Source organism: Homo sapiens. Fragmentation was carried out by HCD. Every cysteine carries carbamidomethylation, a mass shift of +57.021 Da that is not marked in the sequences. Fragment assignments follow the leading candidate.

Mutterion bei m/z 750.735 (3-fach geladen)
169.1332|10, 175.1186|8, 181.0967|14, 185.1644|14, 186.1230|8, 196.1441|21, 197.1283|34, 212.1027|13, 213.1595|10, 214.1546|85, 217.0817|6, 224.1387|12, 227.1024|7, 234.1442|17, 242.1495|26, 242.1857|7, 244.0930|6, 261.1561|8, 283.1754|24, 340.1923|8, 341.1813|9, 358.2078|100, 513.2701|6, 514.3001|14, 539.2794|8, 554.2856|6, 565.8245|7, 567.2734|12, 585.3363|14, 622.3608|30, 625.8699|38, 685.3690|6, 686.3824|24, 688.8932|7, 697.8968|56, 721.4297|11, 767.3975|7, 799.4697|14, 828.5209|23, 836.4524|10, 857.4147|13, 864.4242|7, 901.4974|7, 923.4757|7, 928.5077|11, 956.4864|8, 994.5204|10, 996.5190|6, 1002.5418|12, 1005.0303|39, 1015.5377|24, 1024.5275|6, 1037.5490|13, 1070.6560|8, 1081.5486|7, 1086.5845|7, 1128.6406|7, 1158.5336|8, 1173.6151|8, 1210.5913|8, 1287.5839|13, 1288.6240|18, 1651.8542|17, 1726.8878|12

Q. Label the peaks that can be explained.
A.
169.1332 → internal VP-CO
185.1644 → internal IV-CO
186.1230 → internal GK
197.1283 → internal VP
212.1027 → internal PN
213.1595 → internal IV
214.1546 → a2
217.0817 → internal SE
224.1387 → b2-H2O
227.1024 → internal PE
242.1495 → b2
261.1561 → y2
283.1754 → internal PGK
341.1813 → y3-NH3
358.2078 → y3
514.3001 → y5
554.2856 → internal PEIVD
585.3363 → y6
686.3824 → y7
799.4697 → y8
928.5077 → y9
996.5190 → y20-NH3^2+
1005.0303 → y20^2+
1015.5377 → y10
1086.5845 → y11
1173.6151 → y12
1288.6240 → y13
1726.8878 → y17

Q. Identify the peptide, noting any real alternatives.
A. QIPGKPEIVDSASELTAGVPNK [firm, 99%]